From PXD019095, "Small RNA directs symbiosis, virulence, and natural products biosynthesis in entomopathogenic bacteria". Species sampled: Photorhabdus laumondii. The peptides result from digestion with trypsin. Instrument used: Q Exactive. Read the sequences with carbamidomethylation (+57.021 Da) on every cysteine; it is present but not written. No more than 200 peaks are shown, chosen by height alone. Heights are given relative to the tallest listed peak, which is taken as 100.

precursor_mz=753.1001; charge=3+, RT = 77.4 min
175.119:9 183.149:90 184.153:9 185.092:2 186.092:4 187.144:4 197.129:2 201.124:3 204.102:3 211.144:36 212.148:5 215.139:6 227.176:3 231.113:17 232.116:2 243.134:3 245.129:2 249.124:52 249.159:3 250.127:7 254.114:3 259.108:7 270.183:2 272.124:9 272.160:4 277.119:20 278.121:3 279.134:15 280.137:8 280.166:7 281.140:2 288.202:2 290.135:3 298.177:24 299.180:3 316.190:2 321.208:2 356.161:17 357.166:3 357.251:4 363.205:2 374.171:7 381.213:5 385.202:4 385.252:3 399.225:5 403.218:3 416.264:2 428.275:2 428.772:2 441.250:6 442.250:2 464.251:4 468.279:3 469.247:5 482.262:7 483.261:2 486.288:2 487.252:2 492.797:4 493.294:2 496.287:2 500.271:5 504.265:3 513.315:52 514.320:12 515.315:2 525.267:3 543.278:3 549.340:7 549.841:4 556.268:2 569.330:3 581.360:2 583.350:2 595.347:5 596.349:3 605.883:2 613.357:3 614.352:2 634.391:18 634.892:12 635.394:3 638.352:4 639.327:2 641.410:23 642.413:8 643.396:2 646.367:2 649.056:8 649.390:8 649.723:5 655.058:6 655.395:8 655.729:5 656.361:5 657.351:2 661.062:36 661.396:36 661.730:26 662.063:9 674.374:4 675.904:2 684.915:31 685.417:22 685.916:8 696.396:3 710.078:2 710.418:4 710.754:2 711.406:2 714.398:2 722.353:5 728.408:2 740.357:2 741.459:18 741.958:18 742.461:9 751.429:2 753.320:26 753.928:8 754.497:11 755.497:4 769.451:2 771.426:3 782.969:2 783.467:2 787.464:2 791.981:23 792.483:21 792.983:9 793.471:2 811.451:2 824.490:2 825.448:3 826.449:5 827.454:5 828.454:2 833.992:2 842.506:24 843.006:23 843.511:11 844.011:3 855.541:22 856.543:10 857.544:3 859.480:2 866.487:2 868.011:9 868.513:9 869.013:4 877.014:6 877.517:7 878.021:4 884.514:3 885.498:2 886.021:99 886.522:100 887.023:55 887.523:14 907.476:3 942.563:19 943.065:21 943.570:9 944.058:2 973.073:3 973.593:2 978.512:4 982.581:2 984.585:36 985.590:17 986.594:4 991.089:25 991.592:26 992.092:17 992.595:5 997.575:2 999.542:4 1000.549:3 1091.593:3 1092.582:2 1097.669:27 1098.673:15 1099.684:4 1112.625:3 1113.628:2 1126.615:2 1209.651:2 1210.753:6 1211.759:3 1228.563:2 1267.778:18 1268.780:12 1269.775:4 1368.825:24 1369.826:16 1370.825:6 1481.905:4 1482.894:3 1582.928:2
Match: EFPISTTITGLIETIKPGAIR (confidence 0.99)
Formula: C103H173N25O31
Precursor error: +2.5 ppm
Matched intensity: 81%
Cleavages seen: 18 of 20
Organism: Photorhabdus laumondii
Stretches of unproven order: T14-I15, G18-A19
Fragment annotation:
ion	m/z
y1	175.119
internal-PI-28	183.149
internal-PI-28+i	184.153
internal-TI-28	187.144
internal-TI-18	197.129
internal-IS	201.124
internal-PI	211.144
internal-PI+i	212.148
internal-TI	215.139
internal-LI	227.176
internal-IE	243.134
internal-FP	245.129
a2	249.124
a2+i	250.127
b2-18	259.108
internal-STT-18	272.124
internal-ITG	272.160
b2	277.119
b2+i	278.121
internal-PIS-18	280.166
y2	288.202
internal-STT	290.135
internal-PIS	298.177
internal-PIS+i	299.180
internal-TTI	316.190
y6^2	321.208
b3-18	356.161
b3-18+i	357.166
b3	374.171
internal-PIST	399.225
internal-ISTT	403.218
y4	416.264
y8^2	428.275
y8^2+i	428.772
b4-18	469.247
b4	487.252
y9^2	492.797
y9^2+i	493.294
y5-17	496.287
internal-PISTT	500.271
y5	513.315
y5+i	514.320
y5+2i	515.315
y10^2	549.340
y10^2+i	549.841
y11^2	605.883
internal-PISTTI	613.357
internal-PISTTI+i	614.352
y12^2	634.391
y12^2+i	634.892
y12^2+2i	635.394
y6	641.410
y6+i	642.413
y19^3	661.062
y19^3+i	661.396
y19^3+2i	661.730
y19^3+3i	662.063
y13-18^2	675.904
y13^2	684.915
y13^2+i	685.417
y13^2+2i	685.916
y20^3	710.078
y20^3+i	710.418
y20^3+2i	710.754
y14^2	741.459
y14^2+i	741.958
y14^2+2i	742.461
y15-18^2	782.969
y15-17^2	783.467
y15^2	791.981
y15^2+i	792.483
y15^2+2i	792.983
y15^2+3i	793.471
y16-17^2	833.992
y16^2	842.506
y16^2+i	843.006
y16^2+2i	843.511
y16^2+3i	844.011
y8	855.541
y8+i	856.543
y8+2i	857.544
y17-18^2	877.014
y17-18^2+i	877.517
y17-18^2+2i	878.021
y17^2	886.021
y17^2+i	886.522
y17^2+2i	887.023
y17^2+3i	887.523
y18^2	942.563
y18^2+i	943.065
y18^2+2i	943.570
y18^2+3i	944.058
y19-17^2	982.581
y9	984.585
y9+i	985.590
y9+2i	986.594
y19^2	991.089
y19^2+i	991.592
y19^2+2i	992.092
y19^2+3i	992.595
y10	1097.669
y10+i	1098.673
y10+2i	1099.684
y11	1210.753
y11+i	1211.759
y12	1267.778
y12+i	1268.780
y12+2i	1269.775
y13	1368.825
y13+i	1369.826
y13+2i	1370.825
y14	1481.905
y14+i	1482.894